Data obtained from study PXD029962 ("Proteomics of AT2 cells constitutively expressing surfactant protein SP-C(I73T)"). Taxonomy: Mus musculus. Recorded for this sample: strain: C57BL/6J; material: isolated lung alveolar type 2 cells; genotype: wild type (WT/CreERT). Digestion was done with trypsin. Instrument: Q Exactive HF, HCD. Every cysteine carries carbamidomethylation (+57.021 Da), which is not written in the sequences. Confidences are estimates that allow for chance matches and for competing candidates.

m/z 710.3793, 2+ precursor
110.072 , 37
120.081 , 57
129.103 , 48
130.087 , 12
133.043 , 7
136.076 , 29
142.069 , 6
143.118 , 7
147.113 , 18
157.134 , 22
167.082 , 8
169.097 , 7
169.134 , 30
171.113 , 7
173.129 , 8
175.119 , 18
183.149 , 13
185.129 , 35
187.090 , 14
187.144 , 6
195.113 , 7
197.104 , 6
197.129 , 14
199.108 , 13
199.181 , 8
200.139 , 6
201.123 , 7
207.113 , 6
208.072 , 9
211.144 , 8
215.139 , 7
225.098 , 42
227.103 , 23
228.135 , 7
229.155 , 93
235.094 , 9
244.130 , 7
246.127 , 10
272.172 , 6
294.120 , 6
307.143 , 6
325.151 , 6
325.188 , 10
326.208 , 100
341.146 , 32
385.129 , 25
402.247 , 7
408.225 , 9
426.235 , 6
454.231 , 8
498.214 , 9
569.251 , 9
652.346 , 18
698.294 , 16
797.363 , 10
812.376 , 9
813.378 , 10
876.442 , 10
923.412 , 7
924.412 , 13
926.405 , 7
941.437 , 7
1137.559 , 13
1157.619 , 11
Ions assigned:
ion	m/z
immonium F	120.081
y1-H2O	129.103
y1-NH3	130.087
immonium C(cam)	133.043
y1	147.113
a2	157.134
b2	185.129
y4	408.225
y6	652.346
y7	812.376
y7 isotope	813.378
y8-NH3	923.412
Best candidate: LAVPVQCPFGGFK [85%]
PTMs: only the fixed ones; Elemental formula: C67H102N16O16S; Cleavages seen: 5 of 12; Taxon: Mus musculus; Cleavage: one end was not made by the enzyme; Order not shown by the fragments: L1-A2, V3-Q6, P8-F9, G10-F12